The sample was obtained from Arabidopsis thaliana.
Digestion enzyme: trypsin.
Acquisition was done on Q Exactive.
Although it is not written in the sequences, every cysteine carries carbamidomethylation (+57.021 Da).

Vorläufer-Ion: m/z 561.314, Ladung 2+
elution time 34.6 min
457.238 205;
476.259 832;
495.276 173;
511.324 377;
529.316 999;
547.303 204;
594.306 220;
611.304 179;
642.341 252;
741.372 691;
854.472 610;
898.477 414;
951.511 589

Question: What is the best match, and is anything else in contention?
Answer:
#1 AVPLFHFYK (prob. 99%)

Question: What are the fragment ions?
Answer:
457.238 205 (y3);
476.259 832 (y7²⁺);
495.276 173 (internal-PLFH);
511.324 377 (?);
529.316 999 (?);
547.303 204 (?);
594.306 220 (y4);
611.304 179 (?);
642.341 252 (internal-PLFHF);
741.372 691 (y5);
854.472 610 (?);
898.477 414 (?);
951.511 589 (y7)

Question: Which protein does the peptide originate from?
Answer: Thioredoxin-like 4, chloroplastic (At1g07700, Q9C5C5), residues 168 to 176 (not unique: other genes encoding it, 2).